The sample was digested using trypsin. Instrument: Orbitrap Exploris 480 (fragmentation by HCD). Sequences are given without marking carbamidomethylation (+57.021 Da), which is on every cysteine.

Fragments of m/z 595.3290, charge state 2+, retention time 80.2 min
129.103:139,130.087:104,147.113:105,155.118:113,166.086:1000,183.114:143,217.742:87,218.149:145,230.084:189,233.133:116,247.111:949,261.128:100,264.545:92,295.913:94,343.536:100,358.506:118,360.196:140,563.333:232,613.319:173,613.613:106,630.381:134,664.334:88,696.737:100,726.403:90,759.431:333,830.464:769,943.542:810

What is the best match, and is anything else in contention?
#1 VM(+15.99)IAEALDIAK [0.99]

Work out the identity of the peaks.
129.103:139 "y1-H2O",130.087:104 "y1-NH3",147.113:105 "y1",155.118:113 "?",166.086:1000 "?",183.114:143 "b2-CH4SO",217.742:87 "?",218.149:145 "y2",230.084:189 "?",233.133:116 "int(M(+15.99)I-CO)",247.111:949 "b2",261.128:100 "int(M(+15.99)I)",264.545:92 "?",295.913:94 "?",343.536:100 "?",358.506:118 "?",360.196:140 "b3",563.333:232 "parent-CH4SO++",613.319:173 "?",613.613:106 "?",630.381:134 "y6",664.334:88 "?",696.737:100 "?",726.403:90 "?",759.431:333 "y7",830.464:769 "y8",943.542:810 "y9"

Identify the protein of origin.
Succinate--CoA ligase [GDP-forming] subunit beta, mitochondrial (RvY_05552-1, A0A1D1UZ19, Ramazzottius varieornatus), residues 142 to 152; it is shared, with other genes numbering 1.